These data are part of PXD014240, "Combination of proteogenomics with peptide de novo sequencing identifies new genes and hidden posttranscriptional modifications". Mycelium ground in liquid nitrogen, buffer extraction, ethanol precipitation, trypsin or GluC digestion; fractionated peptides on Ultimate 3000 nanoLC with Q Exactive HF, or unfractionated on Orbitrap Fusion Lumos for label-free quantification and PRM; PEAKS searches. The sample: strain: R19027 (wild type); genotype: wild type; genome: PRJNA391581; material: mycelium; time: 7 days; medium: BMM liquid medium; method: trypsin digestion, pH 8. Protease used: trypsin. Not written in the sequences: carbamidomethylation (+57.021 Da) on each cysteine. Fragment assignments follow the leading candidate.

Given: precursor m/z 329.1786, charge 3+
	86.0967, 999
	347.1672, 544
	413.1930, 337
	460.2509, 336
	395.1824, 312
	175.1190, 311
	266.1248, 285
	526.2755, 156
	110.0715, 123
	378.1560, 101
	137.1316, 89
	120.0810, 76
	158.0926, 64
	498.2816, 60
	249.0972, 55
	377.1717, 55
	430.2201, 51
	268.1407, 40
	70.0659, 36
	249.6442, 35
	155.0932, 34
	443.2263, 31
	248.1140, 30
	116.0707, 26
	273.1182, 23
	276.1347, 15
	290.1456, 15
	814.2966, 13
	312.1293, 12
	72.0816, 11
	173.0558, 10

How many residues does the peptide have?
The peptide has 8 residues.

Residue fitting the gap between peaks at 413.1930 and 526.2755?
The gap comes to 113.0825. The residue that fits is leucine or isoleucine (L/I), residue mass 113.0841.

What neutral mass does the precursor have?
The m/z less the proton mass (1.00728), all multiplied by 3, is 984.514 Da.

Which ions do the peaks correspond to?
{"L/I immonium": 86.10, "H immonium": 110.07, "F immonium": 120.08, "y1-NH3": 158.09, "int. GD": 173.06, "y1": 175.12, "b2-H2O": 248.11, "b2-NH3": 249.10, "b2": 266.12, "y2-NH3": 273.12, "int. QF": 276.13, "y2": 290.15, "y3": 347.17, "b3-H2O": 395.18, "b3": 413.19, "y4-NH3": 443.23, "y4": 460.25, "a4": 498.28, "b4": 526.28}

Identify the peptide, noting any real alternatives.
HQFIIGDR [very strong, 99%]

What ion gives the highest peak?
That's L/I immonium at m/z 86.0967, in other words the immonium ion of leucine or isoleucine.